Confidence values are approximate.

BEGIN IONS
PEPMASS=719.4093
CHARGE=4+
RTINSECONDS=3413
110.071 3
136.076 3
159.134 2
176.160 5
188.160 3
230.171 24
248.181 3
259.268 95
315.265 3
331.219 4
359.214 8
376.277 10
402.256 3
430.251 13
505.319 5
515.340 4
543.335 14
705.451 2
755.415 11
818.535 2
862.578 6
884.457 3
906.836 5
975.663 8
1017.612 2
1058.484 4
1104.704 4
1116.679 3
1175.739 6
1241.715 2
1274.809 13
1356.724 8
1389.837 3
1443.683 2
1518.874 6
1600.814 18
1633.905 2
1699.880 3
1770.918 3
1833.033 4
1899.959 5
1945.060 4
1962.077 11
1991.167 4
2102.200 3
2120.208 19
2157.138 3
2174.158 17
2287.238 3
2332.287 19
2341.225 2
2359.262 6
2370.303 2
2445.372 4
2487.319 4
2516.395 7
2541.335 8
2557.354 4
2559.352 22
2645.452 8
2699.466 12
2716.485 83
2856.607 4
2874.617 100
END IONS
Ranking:
1. (tmt)-EALPDEK(tmt)DEDVAEIK(tmt)EK(tmt) (high)
Modifications: a TMT 6/10/11-plex tag on the N-terminus, a TMT 6/10/11-plex tag on K7, a TMT 6/10/11-plex tag on K15 and a TMT 6/10/11-plex tag on K17 | Theoretical neutral mass: 2873.6045 Da | Error: +1.2 ppm | Matched intensity: 49% | Cleavages seen: 15 of 16 | Source protein: Teichuronic acid biosynthesis protein TuaF (tuaF, O32269) | Position in protein: 77-93 | Observed mass: 2873.608 Da | Stretches of unproven order: P4-D5
Annotated peaks: 376.277 y1 | 505.319 y2 | 862.578 y3 | 975.663 y4 | 1104.704 y5 | 1175.739 y6 | 1274.809 y7 | 1389.837 y8 | 1518.874 y9 | 1633.905 y10 | 1991.167 y11 | 2120.208 y12 | 2332.287 y14 | 2445.372 y15 | 2516.395 y16 | 359.214 b1 | 430.251 b2 | 543.335 b3 | 755.415 b5 | 884.457 b6 | 1241.715 b7 | 1600.814 b10 | 1699.880 b11 | 1770.918 b12 | 1899.959 b13 | 2370.303 b15 | 2102.200 y12-H2O | 331.219 a1 | 402.256 a2 | 515.340 a3 | 2874.617 prec | 230.171 tag ion

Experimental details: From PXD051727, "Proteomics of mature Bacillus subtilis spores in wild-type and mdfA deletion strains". Sample: Bacillus subtilis PY79. Experimental condition: strain: PY79; material: mature spores; extract: high pH reversed-phase peptide fraction; fraction: 2. The sample was digested using trypsin. The instrument was Orbitrap Fusion.